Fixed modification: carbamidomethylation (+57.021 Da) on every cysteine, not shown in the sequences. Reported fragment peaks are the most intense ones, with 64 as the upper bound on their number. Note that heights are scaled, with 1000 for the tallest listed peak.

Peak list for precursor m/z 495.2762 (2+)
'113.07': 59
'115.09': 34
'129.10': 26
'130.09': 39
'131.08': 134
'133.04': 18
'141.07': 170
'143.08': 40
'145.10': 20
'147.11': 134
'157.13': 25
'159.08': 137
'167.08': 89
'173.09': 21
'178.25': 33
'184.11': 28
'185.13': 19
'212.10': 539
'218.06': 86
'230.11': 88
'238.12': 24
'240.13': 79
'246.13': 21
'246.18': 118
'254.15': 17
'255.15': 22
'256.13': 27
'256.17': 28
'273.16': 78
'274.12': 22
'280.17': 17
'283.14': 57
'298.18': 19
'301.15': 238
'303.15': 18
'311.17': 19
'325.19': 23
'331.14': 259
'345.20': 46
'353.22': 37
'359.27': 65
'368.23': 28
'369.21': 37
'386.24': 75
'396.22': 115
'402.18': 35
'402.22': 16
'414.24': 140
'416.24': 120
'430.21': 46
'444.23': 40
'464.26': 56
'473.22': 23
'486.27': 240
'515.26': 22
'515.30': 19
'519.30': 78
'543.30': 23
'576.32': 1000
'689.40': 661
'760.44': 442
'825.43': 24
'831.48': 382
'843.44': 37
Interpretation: GTAALGCLVK (0.99)
PTMs: only the fixed ones
Theoretical neutral mass: 988.5376 Da
Precursor mass error: +0.3 ppm
Share of listed intensity explained: 89%
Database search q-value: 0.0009
Measured neutral mass: 988.538 Da
Order taken from the database: G1-T2
Assigned peaks:
'113.07': 59 <?>
'115.09': 34 <int. AA-28>
'129.10': 26 <y1-18>
'130.09': 39 <y1-17>
'131.08': 134 <a2>
'133.04': 18 <imm C(cam)>
'141.07': 170 <b2-18>
'143.08': 40 <int. AA>
'145.10': 20 <int. TA-28>
'147.11': 134 <y1>
'157.13': 25 <int. AL-28>
'159.08': 137 <b2>
'167.08': 89 <?>
'173.09': 21 <int. TA>
'178.25': 33 <?>
'184.11': 28 <?>
'185.13': 19 <int. AL>
'212.10': 539 <b3-18>
'218.06': 86 <int. GC>
'230.11': 88 <b3>
'238.12': 24 <?>
'240.13': 79 <?>
'246.13': 21 <int. CL-28>
'246.18': 118 <y2>
'254.15': 17 <?>
'255.15': 22 <?>
'256.13': 27 <?>
'256.17': 28 <int. AAL>
'273.16': 78 <a4>
'274.12': 22 <int. CL>
'280.17': 17 <?>
'283.14': 57 <b4-18>
'298.18': 19 <?>
'301.15': 238 <b4>
'303.15': 18 <?>
'311.17': 19 <?>
'325.19': 23 <?>
'331.14': 259 <int. LGC>
'345.20': 46 <y6^2+>
'353.22': 37 <?>
'359.27': 65 <y3>
'368.23': 28 <?>
'369.21': 37 <?>
'386.24': 75 <a5>
'396.22': 115 <b5-18>
'402.18': 35 <int. ALGC>
'402.22': 16 <?>
'414.24': 140 <b5>
'416.24': 120 <y8^2+>
'430.21': 46 <int. GCLV>
'444.23': 40 <int. LGCL>
'464.26': 56 <?>
'473.22': 23 <?>
'486.27': 240 <prec-18^2+>
'515.26': 22 <?>
'515.30': 19 <?>
'519.30': 78 <y4>
'543.30': 23 <?>
'576.32': 1000 <y5>
'689.40': 661 <y6>
'760.44': 442 <y7>
'825.43': 24 <b9-18>
'831.48': 382 <y8>
'843.44': 37 <b9>

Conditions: In terms of species, the sample is from Homo sapiens. Proteolytic enzyme: trypsin. MS/MS on Orbitrap Fusion Lumos, fragmentation by HCD.